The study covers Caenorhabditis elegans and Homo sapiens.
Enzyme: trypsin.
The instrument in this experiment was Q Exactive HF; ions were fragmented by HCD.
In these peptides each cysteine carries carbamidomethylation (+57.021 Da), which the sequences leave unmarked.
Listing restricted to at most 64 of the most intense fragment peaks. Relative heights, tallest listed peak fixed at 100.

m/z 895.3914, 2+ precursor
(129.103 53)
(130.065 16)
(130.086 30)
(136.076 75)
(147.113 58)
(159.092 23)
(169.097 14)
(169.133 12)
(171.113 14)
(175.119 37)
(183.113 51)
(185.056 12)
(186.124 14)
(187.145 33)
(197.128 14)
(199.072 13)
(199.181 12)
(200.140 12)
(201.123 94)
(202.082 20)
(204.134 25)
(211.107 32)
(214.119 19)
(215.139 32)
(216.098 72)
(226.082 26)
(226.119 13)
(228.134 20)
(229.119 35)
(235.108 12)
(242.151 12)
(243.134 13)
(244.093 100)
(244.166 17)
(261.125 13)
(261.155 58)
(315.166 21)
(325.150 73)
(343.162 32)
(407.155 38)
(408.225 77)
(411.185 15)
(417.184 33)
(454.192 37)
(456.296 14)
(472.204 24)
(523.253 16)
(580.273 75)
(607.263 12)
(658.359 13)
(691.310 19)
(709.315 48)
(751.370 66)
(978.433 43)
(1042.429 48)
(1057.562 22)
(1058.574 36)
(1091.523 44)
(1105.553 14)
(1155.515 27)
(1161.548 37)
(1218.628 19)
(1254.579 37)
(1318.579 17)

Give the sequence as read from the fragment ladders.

In neutral form, the 2+ precursor at m/z 895.3914 has a mass of 1788.768 Da.

y ladder as read from the C-terminus, with water plus a proton (19.018) as the base:
y1 147.113: +128.095 = K
y2 204.134: +57.021 = G
y3 261.155: +57.021 = G
y4 408.225: +147.070 = F
y5 523.253: +115.028 = D
y6 580.273: +57.020 = G
y7 709.315: +129.042 = E
y9 1042.429: +333.114 = maybe M(+15.99) + W; order not shown
y10 1155.515: +113.086 = L/I
y11 1318.579: +163.064 = Y
Delta (MH+ - last y): 471.20 = an open gap

The b-ion series, read from the N-terminus, with a start of 1.007 (one proton):
b2 229.119: +228.112 = maybe D + L/I, or E + V, or M + P; order not shown
b3 343.162: +114.043 = N
b4 472.204: +129.042 = E

Reading, N- to C-terminus: <228.112>NEYL<333.114>EGDFGGK (unresolved stretches are given as masses). I and L are not distinguished.

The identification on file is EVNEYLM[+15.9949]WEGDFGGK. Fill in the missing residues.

228.112: EV, 228.111 by calculation
333.114: M[+15.9949]W, 333.115 by calculation
Its calculated mass is 1788.767 Da, and the precursor gives 1788.768.

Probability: 99%
Marked peaks: 244.093 int(NE) | 201.123 a2 | 408.225 y4 | 136.076 imm(Y) | 580.273 y6 | 325.150 b3-H2O | 216.098 int(NE-CO) | 261.155 y3 | 147.113 y1 | 129.103 y1-H2O | 1042.429 y9 | 709.315 y7 | 1091.523 y10-CH4SO | 978.433 y9-CH4SO | 407.155 int(NEY) | 454.192 b4-H2O | 1254.579 y11-CH4SO | 229.119 b2 | 343.162 b3 | 211.107 b2-H2O | 130.086 y1-NH3 | 1155.515 y10 | 226.082 int(NE-H2O) | 204.134 y2 | 472.204 b4 | 159.092 imm(W) | 315.166 a3 | 214.119 int(VN) | 691.310 y7-H2O | 1318.579 y11 | 523.253 y5 | 186.124 y2-H2O | 261.125 int(LM[+15.9949])